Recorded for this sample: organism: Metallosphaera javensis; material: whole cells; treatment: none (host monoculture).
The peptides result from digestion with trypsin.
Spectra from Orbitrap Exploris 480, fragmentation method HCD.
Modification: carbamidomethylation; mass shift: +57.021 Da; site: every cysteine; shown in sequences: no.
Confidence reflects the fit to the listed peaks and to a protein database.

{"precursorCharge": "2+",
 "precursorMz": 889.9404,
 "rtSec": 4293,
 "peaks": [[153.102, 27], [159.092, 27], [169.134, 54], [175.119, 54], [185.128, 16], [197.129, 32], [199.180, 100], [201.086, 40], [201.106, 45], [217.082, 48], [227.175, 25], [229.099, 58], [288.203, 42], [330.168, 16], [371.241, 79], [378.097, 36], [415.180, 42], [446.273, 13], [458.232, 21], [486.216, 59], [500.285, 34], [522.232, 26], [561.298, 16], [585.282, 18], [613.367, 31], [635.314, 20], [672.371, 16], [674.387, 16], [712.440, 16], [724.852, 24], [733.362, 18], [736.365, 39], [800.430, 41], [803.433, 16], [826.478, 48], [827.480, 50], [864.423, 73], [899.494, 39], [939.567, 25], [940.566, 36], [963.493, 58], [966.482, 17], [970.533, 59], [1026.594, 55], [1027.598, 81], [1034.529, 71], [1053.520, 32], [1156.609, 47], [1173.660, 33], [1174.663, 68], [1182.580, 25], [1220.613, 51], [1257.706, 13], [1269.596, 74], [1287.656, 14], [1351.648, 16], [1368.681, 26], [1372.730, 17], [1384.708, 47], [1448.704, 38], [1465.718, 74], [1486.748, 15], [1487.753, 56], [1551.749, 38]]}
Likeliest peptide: AEIPVSESYELASDLR
Chance of being right: 99%
Chemical formula: C77H123N19O29; Precursor error: -4.0 ppm; Intensity explained: 20%; Bond coverage: 11 of 15; Precursor neutral mass: 1777.866 Da; Order taken from the database: A1-E2, S6-E7, A12-D14
Fragment matches: y1 (175.119) | b2 (201.086) | y2 (288.203) | y5 (561.298) | y6 (674.387) | y13-NH3++ (724.852) | y13++ (733.362) | y7 (803.433) | y8 (966.482) | y9 (1053.520) | y11 (1269.596) | y12-NH3 (1351.648) | y12 (1368.681) | y13-NH3 (1448.704) | y13 (1465.718)